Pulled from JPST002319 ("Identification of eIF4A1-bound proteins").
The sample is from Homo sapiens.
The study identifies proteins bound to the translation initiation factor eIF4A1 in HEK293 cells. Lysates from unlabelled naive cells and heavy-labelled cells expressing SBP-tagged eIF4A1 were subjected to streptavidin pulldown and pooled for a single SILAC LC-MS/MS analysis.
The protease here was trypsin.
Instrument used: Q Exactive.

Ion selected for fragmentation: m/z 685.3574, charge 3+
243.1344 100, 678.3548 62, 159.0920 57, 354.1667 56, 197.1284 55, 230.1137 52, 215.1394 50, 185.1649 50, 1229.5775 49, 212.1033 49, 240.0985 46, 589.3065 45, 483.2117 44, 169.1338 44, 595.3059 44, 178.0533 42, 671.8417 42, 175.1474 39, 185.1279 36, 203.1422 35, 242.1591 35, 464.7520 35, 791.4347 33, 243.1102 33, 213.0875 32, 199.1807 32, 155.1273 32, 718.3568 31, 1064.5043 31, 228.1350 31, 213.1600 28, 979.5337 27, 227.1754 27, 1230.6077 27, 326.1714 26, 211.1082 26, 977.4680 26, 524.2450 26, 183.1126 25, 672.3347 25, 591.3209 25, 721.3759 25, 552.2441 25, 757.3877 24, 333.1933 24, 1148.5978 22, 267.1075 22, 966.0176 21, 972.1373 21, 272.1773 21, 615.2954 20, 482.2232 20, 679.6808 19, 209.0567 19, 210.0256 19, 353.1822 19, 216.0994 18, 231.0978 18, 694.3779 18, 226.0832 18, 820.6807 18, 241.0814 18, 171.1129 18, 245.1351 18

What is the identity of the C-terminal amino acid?
That is lysine (K).

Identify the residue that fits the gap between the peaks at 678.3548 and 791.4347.
With a residue mass of 113.0841, leucine or isoleucine (L/I) matches the gap of 113.0799.

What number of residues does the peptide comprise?
The peptide has 18 residues.

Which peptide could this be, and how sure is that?
QELEIVIGDEHISFTTSK[+8.0142]
P(correct): 99%

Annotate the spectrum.
678.3548 → y6
354.1667 → b3-NH3
230.1137 → a2
1229.5775 → y11
240.0985 → b2-H2O
483.2117 → b4-NH3
595.3059 → b5-H2O
671.8417 → y12++
242.1591 → y2
464.7520 → y8++
791.4347 → y7
155.1273 → y1
591.3209 → y5
721.3759 → y13++
615.2954 → y11++
482.2232 → b4-H2O
679.6808 → precursor-NH3+++
353.1822 → b3-H2O
694.3779 → b6-H2O
241.0814 → b2-NH3

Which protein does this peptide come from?
Protein mago nashi homolog 2 (MAGOHB, Q96A72), residues 88 to 105 (not unique: other genes encoding it, 1).